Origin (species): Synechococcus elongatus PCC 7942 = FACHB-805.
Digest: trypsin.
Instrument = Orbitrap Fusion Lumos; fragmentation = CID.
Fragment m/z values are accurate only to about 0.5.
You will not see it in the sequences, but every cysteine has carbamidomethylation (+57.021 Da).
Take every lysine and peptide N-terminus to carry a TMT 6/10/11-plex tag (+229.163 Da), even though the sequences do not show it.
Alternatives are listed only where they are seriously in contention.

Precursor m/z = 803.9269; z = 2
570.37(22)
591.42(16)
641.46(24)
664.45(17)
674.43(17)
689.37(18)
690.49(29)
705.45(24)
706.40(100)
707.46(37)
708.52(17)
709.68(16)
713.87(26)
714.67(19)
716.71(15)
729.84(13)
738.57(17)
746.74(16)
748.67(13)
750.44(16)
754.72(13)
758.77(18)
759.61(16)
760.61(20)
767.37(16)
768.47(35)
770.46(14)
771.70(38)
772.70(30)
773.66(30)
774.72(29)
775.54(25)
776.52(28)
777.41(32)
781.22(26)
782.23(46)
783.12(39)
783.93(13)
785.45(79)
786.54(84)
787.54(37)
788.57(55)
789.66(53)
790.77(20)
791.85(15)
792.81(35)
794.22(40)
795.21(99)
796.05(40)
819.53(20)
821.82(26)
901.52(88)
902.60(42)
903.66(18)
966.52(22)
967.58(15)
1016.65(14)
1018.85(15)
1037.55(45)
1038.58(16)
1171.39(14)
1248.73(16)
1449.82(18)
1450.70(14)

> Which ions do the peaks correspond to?
mz,ion
570.37,y5
641.46,y6
788.57,y7
901.52,y8
1016.65,y9
1248.73,y11
591.42,b3
706.40,b4
819.53,b5
966.52,b6
1037.55,b7
795.21,prec-H2O++
707.46,b4 M+1
902.60,y8 M+1
967.58,b6 M+1
1038.58,b7 M+1

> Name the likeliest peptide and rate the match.
ETMDIFAPLANR
Match probability: 99%

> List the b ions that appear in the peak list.
b3, b4, b5, b6 and b7.

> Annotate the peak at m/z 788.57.
That peak, m/z 788.57, is y7: the last 7 residues (FAPLANR), charge 1+.

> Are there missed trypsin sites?
No site was missed.